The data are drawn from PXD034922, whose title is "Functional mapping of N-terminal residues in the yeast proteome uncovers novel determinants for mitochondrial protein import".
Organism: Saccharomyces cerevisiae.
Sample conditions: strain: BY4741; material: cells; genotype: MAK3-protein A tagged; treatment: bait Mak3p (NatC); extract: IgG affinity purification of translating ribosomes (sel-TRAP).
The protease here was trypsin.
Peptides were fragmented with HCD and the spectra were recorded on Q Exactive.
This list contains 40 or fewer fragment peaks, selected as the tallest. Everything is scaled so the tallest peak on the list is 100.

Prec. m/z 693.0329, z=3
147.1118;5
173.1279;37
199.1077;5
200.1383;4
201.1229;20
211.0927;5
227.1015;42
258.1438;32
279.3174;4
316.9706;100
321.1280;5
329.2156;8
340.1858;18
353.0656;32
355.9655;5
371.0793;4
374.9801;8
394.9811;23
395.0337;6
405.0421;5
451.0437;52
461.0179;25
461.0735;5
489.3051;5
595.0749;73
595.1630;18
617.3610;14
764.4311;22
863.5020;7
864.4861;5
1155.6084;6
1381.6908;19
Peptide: SIGVPELPEYEVFQQTLK (secure)
Molecular formula: C96H149N21O30
Matched intensity: 30%
Cleavages seen: 9 of 17
Measured neutral mass: 2076.077 Da
Peptide ends: one end was not made by the enzyme
Stretches of unproven order: S1-I2, V4-L7, P8-E9, Y10-E11, Q15-L17
Fragment ions: 173.1279 [a2], 258.1438 [b3], 764.4311 [y6], 201.1229 [b2], 1381.6908 [y11], 340.1858 [internal PEL], 617.3610 [y5], 863.5020 [y7], 1155.6084 [y9], 147.1118 [y1], 489.3051 [y4]